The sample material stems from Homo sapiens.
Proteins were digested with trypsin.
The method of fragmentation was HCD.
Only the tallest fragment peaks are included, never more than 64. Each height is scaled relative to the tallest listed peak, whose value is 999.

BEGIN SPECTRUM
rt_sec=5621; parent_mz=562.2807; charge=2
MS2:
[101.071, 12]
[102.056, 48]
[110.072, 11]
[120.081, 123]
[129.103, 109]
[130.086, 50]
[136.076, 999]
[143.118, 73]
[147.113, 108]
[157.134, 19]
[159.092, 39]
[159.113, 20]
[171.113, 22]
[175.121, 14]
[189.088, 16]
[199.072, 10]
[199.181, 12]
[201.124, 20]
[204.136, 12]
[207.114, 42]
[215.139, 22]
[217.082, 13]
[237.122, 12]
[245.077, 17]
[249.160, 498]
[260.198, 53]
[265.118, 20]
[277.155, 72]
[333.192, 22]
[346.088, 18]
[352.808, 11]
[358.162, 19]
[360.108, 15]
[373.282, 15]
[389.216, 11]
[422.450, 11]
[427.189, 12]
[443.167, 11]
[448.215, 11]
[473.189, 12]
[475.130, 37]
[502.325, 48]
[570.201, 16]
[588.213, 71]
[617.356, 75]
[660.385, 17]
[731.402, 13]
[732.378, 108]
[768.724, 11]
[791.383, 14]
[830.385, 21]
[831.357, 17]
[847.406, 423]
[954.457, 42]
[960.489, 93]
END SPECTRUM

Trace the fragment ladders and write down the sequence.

The 2+ precursor ion, m/z 562.2807, has neutral mass 1122.547 Da.

From the C-terminus, the y series, with water plus one proton (19.018) as its origin:
y1 147.113: +128.095 = K
y2 260.198: +113.085 = L/I
y3 373.282: +113.084 = L/I
y4 502.325: +129.043 = E
y5 617.356: +115.031 = D
y6 732.378: +115.022 = perhaps D
y7 847.406: +115.028 = D
y8 960.489: +113.083 = L/I
Delta mass, final y ion to intact peptide (MH+): 163.07 = Y

So far the sequence reads YLD[gap 115.022]DELLK, with masses in place of the unread parts. L is written for L/I.

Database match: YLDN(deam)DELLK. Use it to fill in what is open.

- N(deam): calculated 115.027, observed 115.022
The peptide's calculated mass is 1122.544 Da.

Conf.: confident
Peak assignments: 147.113 y1, 260.198 y2, 373.282 y3, 502.325 y4, 617.356 y5, 732.378 y6, 847.406 y7, 960.489 y8, 277.155 b2, 129.103 y1-18, 130.086 y1-17, 830.385 y7-17, 249.160 a2, 217.082 internal-DE-28, 245.077 internal-DE, 346.088 internal-DN(deam)D, 358.162 internal-DEL, 473.189 internal-N(deam)DEL, 475.130 internal-DN(deam)DE, 102.056 immonium E, 136.076 immonium Y